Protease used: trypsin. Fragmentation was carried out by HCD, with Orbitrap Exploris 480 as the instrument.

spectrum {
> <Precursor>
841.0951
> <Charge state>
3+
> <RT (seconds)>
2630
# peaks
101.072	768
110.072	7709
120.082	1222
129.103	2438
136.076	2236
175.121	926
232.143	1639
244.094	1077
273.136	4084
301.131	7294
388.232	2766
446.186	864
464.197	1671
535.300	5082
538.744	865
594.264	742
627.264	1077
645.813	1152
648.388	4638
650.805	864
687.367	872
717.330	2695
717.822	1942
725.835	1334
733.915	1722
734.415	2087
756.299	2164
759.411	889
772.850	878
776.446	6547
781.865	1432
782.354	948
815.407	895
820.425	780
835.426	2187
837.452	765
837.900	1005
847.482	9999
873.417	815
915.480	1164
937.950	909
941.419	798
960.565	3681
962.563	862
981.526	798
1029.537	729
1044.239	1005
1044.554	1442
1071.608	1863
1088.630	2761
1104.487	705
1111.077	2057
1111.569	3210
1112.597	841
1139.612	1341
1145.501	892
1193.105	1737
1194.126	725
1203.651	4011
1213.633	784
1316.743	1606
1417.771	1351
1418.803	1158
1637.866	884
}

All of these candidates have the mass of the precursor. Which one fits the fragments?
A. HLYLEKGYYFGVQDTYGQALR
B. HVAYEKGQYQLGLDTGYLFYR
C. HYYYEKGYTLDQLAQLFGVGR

HYYYEKGYTLDQLAQLFGVGR, listed as C. Tally of matched b and y ions: 1 for A, 1 for B and 24 for C.

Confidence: 99%
Labelled peaks:
  847.482 y8
  110.072 Imm-H
  301.131 b2
  776.446 y7
  535.300 y5
  648.388 y6
  273.136 a2
  1203.651 y11
  960.565 y9
  1111.569 y19^2+ isotope
  388.232 y4
  1088.630 y10
  717.330 b11^2+
  136.076 Imm-Y
  835.426 parent-NH3^3+
  756.299 b5
  1111.077 y19^2+
  1071.608 y10-NH3
  464.197 b3
  232.143 y2
  1316.743 y12
  1417.771 y13
  120.082 Imm-F
  244.094 int. DQ
  627.264 b4
  837.900 b13^2+
  175.121 y1
  759.411 y7-NH3
  1637.866 y15
  772.850 b12-NH3^2+
  650.805 b10-H2O^2+
  446.186 b3-H2O
  873.417 b14^2+
  941.419 b7
  101.072 Imm-Q
  594.264 b9-H2O^2+
  1029.537 y18^2+
  1104.487 b8